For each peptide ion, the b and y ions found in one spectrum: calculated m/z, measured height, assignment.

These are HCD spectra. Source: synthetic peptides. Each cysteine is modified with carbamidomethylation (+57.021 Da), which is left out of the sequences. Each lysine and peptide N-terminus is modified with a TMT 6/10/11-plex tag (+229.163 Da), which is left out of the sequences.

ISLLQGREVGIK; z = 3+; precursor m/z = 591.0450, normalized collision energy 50
343.254;0.48[b_1] 376.276;0.58[y_1] 430.286;1.00[b_2] 489.360;0.12[y_2] 543.370;0.78[b_3]
546.381;0.41[y_3] 563.843;0.02[b_8^2] 613.377;0.02[b_9^2] 645.450;0.13[y_4] 656.454;0.32[b_4]
774.492;0.05[y_5] 784.513;0.10[b_5] 841.534;0.07[b_6] 1126.678;0.01[b_8]

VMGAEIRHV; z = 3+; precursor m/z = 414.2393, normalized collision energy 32
118.086;0.16[y_1] 255.145;0.16[y_2] 262.669;0.23[y_4^2] 327.190;0.07[y_5^2] 329.239;0.65[b_1]
362.709;0.07[y_6^2] 391.219;0.04[y_7^2] 411.246;0.30[y_3] 456.740;0.03[y_8^2] 460.279;0.28[b_2]
493.786;0.79[b_7^2] 517.301;1.00[b_3] 524.330;0.48[y_4] 562.316;0.27[b_8^2] 588.338;0.45[b_4]
653.373;0.36[y_5] 717.380;0.32[b_5] 724.410;0.09[y_6] 781.432;0.16[y_7] 830.464;0.04[b_6]
912.472;0.06[y_8]

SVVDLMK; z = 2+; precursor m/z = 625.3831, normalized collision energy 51
317.202;1.00[b_1] 376.276;0.30[y_1] 416.271;0.53[b_2] 507.316;0.16[y_2] 515.339;0.13[b_3]
620.400;0.12[y_3] 630.366;0.81[b_4] 735.427;0.03[y_4] 743.450;0.05[b_5] 834.496;0.02[y_5]

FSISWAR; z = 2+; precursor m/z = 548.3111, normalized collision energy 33
175.119;1.00[y_1] 246.156;0.07[y_2] 377.239;0.22[b_1] 432.235;0.04[y_3] 464.271;0.16[b_2]
519.267;0.09[y_4] 577.355;0.26[b_3] 632.352;0.08[y_5] 664.387;0.53[b_4] 719.383;0.26[y_6]
850.466;0.22[b_5] 921.503;0.22[b_6]

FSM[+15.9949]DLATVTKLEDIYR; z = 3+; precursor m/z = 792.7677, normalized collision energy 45
175.119;0.77[y_1] 338.182;0.16[y_2] 377.239;0.35[b_1] 451.266;1.00[y_3] 464.271;0.22[b_2]
566.293;0.23[y_4] 583.343;0.08[y_7^2] 611.306;0.03[b_3] 633.866;0.04[y_8^2] 683.401;0.11[y_9^2]
695.336;0.08[y_5] 726.333;0.17[b_4] 733.924;0.05[y_10^2] 769.443;0.04[y_11^2] 808.420;0.15[y_6]
825.985;0.07[y_12^2] 839.417;0.03[b_5] 910.454;0.03[b_6] 963.518;0.01[b_13^2] 1165.678;0.07[y_7]
1266.725;0.10[y_8] 1365.794;0.06[y_9] 1466.842;0.06[y_10] 1537.879;0.05[y_11] 1650.963;0.01[y_12]

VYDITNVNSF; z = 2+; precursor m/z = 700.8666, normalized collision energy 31
166.086;0.16[y_1] 253.118;0.16[y_2] 329.239;0.07[b_1] 367.161;0.05[y_3] 492.302;0.03[b_2]
607.329;0.57[b_3] 720.413;0.50[b_4] 821.461;0.43[b_5] 935.504;1.00[b_6] 1034.572;0.39[b_7]
1148.615;0.13[b_8]

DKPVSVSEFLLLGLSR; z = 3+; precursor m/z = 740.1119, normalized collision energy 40
175.119;0.31[y_1] 262.151;0.07[y_2] 345.197;0.48[b_1] 351.731;0.26[b_2^2] 375.235;0.04[y_3]
386.258;0.04[y_7^2] 400.258;0.12[b_3^2] 432.257;0.29[y_4] 449.792;0.33[b_4^2] 493.308;0.64[b_5^2]
542.842;0.29[b_6^2] 545.341;0.40[y_5] 586.358;0.37[b_7^2] 650.879;1.00[b_8^2] 658.425;0.38[y_6]
702.455;0.10[b_2] 710.414;0.19[y_13^2] 724.414;0.83[b_9^2] 771.509;0.28[y_7] 780.956;0.40[b_10^2]
799.508;0.02[b_3] 837.498;0.12[b_11^2] 894.040;0.02[b_12^2] 898.576;0.06[b_4] 918.577;0.33[y_8]
922.550;0.02[b_13^2] 937.569;0.25[y_15^2] 985.608;0.06[b_5] 1022.608;0.07[b_15^2] 1047.620;0.15[y_9]
1084.677;0.03[b_6] 1134.652;0.47[y_10] 1171.709;0.03[b_7] 1233.720;0.12[y_11] 1300.751;0.06[b_8]
1320.752;0.25[y_12] 1419.821;0.07[y_13] 1447.820;0.03[b_9] 1516.873;0.29[y_14] 1560.904;0.01[b_10]

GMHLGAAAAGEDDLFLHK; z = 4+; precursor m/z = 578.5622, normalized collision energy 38
257.171;0.40[y_2^2] 278.149;0.58[b_3^2] 287.192;0.04[b_1] 296.195;0.01[y_5^3] 313.713;0.11[y_3^2]
334.691;0.19[b_4^2] 363.202;1.00[b_5^2] 376.276;0.80[y_1] 387.247;0.10[y_4^2] 398.720;0.73[b_6^2]
418.232;0.55[b_2] 434.239;0.57[b_7^2] 443.789;0.09[y_5^2] 469.758;0.32[b_8^2] 501.303;0.06[y_6^2]
505.276;0.16[b_9^2] 513.335;0.90[y_2] 533.787;0.07[b_10^2] 555.291;0.74[b_3] 558.816;0.04[y_7^2]
598.308;0.07[b_11^2] 623.337;0.02[y_8^2] 626.419;0.35[y_3] 651.848;0.15[y_9^2] 655.822;0.03[b_12^2]
668.375;0.06[b_4] 687.367;0.14[y_10^2] 713.335;0.34[b_13^2] 722.885;0.08[y_11^2] 725.397;0.03[b_5]
758.404;0.04[y_12^2] 769.877;0.02[b_14^2] 773.487;0.17[y_4] 793.922;0.01[y_13^2] 796.434;0.05[b_6]
822.433;0.04[y_14^2] 843.411;0.01[b_15^2] 867.471;0.03[b_7] 886.571;0.04[y_5] 938.508;0.03[b_8]
1001.598;0.02[y_6] 1009.545;0.01[b_9] 1116.625;0.03[y_7] 1302.689;0.02[y_9]

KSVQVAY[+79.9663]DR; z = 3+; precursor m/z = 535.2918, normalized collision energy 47
175.119;1.00[y_1] 290.146;0.08[y_2] 294.218;0.14[b_1^2] 337.734;0.30[b_2^2] 387.268;0.38[b_3^2]
451.297;0.85[b_4^2] 500.831;0.24[b_5^2] 533.176;0.07[y_3] 536.350;0.12[b_6^2] 587.428;0.07[b_1]
604.213;0.19[y_4] 674.460;0.04[b_2] 703.281;0.16[y_5] 715.378;0.04[b_8^2] 773.529;0.02[b_3]
901.587;0.04[b_4] 930.408;0.05[y_7] 1017.440;0.08[y_8]

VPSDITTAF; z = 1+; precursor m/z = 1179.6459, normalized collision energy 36
166.086;0.01[y_1] 237.123;0.02[y_2] 329.239;0.95[b_1] 426.291;0.03[b_2] 439.219;0.02[y_4]
513.323;0.05[b_3] 628.350;1.00[b_4] 741.434;0.14[b_5] 842.482;0.11[b_6] 851.415;0.01[y_8]
943.530;0.06[b_7] 1014.567;0.02[b_8]

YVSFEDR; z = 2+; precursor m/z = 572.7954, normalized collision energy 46
175.119;1.00[y_1] 290.146;0.35[y_2] 393.234;0.48[b_1] 419.188;0.03[y_3] 492.302;0.28[b_2]
566.257;0.03[y_4] 579.334;0.33[b_3] 653.289;0.06[y_5] 726.402;0.04[b_4] 752.357;0.05[y_6]
855.445;0.01[b_5]

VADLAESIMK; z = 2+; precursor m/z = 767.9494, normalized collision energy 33
329.239;0.67[b_1] 376.276;0.83[y_1] 400.276;0.17[b_2] 507.316;0.33[y_2] 515.303;1.00[b_3]
628.387;0.33[b_4] 699.424;0.17[b_5] 707.432;0.33[y_4] 828.466;0.33[b_6] 836.475;0.17[y_5]
907.512;0.33[y_6] 1020.596;0.50[y_7] 1206.660;0.33[y_9]

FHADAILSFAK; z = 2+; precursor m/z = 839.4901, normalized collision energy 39
376.276;1.00[y_1] 377.239;0.25[b_1] 447.313;0.12[y_2] 514.298;0.21[b_2] 585.335;0.08[b_3]
594.381;0.12[y_3] 681.413;0.12[y_4] 700.362;0.33[b_4] 771.399;0.17[b_5] 794.497;0.17[y_5]
884.483;0.12[b_6] 978.619;0.08[y_7] 997.567;0.08[b_7] 1093.646;0.08[y_8]

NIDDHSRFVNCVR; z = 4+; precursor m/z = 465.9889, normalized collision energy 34
175.119;0.22[y_1] 217.613;0.01[y_3^2] 274.187;0.07[y_2] 344.213;0.47[b_1] 356.519;0.14[b_7^3]
392.201;0.38[y_9^3] 405.542;0.04[b_8^3] 412.709;0.05[b_5^2] 430.544;0.41[y_10^3] 434.218;0.15[y_3]
438.565;0.02[b_9^3] 456.225;0.02[b_6^2] 457.297;0.27[b_2] 468.886;0.03[y_11^3] 475.753;0.08[y_7^2]
476.579;0.06[b_10^3] 519.269;1.00[y_8^2] 529.923;0.01[b_11^3] 534.275;0.07[b_7^2] 548.261;0.24[y_4]
572.324;0.50[b_3] 587.799;0.39[y_9^2] 607.809;0.04[b_8^2] 645.312;0.16[y_10^2] 647.329;0.04[y_5]
657.344;0.02[b_9^2] 687.351;0.29[b_4] 702.826;0.11[y_11^2] 714.365;0.03[b_10^2] 759.368;0.03[y_12^2]
794.398;0.05[y_6]